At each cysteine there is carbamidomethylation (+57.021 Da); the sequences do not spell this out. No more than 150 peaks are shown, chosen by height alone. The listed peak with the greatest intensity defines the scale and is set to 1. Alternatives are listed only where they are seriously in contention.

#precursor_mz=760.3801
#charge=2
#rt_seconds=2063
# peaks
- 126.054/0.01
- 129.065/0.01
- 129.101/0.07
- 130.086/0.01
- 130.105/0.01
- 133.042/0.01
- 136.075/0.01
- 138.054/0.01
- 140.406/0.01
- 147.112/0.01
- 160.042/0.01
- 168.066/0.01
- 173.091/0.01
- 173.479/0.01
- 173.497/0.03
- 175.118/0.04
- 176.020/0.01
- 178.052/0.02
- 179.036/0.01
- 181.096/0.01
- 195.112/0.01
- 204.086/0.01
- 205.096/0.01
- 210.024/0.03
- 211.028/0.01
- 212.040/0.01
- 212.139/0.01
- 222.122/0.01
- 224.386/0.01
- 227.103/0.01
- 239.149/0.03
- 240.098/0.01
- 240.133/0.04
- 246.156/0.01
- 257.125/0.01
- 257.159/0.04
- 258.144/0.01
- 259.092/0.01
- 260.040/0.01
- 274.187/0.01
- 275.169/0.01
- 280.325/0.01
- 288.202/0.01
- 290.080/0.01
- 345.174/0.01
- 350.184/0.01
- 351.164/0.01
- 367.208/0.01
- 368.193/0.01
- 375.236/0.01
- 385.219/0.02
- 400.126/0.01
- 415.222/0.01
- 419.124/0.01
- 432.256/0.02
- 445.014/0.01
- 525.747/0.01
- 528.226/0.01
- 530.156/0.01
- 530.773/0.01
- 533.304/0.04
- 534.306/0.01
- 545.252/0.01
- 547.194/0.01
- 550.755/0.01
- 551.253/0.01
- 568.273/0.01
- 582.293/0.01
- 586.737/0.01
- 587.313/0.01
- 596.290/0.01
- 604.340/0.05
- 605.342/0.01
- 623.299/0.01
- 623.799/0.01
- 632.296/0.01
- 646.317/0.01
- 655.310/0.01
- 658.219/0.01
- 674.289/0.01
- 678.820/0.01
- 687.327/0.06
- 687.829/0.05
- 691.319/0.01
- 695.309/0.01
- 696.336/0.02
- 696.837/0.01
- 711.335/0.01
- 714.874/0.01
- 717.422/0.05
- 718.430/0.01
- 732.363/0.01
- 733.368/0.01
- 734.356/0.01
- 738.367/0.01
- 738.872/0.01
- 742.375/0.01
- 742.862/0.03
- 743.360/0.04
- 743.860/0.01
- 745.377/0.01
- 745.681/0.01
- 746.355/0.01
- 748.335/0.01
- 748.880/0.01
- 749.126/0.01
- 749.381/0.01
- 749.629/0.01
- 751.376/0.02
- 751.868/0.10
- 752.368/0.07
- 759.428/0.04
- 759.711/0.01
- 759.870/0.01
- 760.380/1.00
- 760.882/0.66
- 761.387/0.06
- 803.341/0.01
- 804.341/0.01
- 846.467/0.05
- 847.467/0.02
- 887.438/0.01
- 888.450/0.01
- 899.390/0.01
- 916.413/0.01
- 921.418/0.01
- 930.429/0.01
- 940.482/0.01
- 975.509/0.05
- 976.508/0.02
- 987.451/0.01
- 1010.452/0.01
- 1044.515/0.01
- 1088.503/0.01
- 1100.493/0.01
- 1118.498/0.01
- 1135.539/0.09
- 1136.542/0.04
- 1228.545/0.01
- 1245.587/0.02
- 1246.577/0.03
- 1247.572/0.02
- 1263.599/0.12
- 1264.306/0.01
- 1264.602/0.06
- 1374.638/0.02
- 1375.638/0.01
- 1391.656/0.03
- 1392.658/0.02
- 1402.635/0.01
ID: KQQCEELATGTVR
Probability: 99%
Mass error: -0.3 ppm; Backbone bonds with an ion: 12 of 12; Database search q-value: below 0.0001; Order taken from the database: none
Fragment matches: imm. C(cam) (133.042), int AT (173.091), y1 (175.118), b2-H2O (239.149), b2-NH3 (240.133), int QQ (257.125), b2 (257.159), int GTV (258.144), int EE (259.092), y2 (274.187), int CE (290.080), b3-H2O (367.208), b3-NH3 (368.193), y3 (375.236), b3 (385.219), y4-NH3 (415.222), int CEE (419.124), y4 (432.256), b4-NH3 (528.226), y5 (533.304), y5 M+1 (534.306), b4 (545.252), y10 2+ (568.273), y6-NH3 (587.313), y6 (604.340), y6 M+1 (605.342), y11-H2O 2+ (623.299), y11-H2O 2+ M+1 (623.799), y11 2+ (632.296), b5 (674.289), y12-H2O 2+ (687.327), y12-H2O 2+ M+1 (687.829), y12 2+ (696.336), y12 2+ M+1 (696.837), y7 (717.422), y7 M+1 (718.430), precursor-H2O 2+ (751.376), precursor-NH3 2+ (751.868), precursor-NH3 2+ M+1 (752.368), precursor 2+ (760.380), precursor 2+ M+1 (760.882), precursor 2+ M+2 (761.387), b6 (803.341), b6 M+1 (804.341), y8 (846.467), y8 M+1 (847.467), b7-NH3 (899.390), b7 (916.413), y9 (975.509), y9 M+1 (976.508), b8 (987.451), b9 (1088.503), y10-NH3 (1118.498), y10 (1135.539), y10 M+1 (1136.542), b11-H2O (1228.545), y11-H2O (1245.587), b11 (1246.577), b11 M+1 (1247.572), y11 (1263.599), y11 M+1 (1264.602), y12-NH3 (1374.638), y12-NH3 M+1 (1375.638), y12 (1391.656), y12 M+1 (1392.658)

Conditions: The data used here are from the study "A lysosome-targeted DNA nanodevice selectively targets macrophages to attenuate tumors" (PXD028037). The sample is from Mus musculus. Peptides were produced with trypsin as the protease. Tandem mass spectra were obtained on Orbitrap Fusion Lumos by means of HCD fragmentation.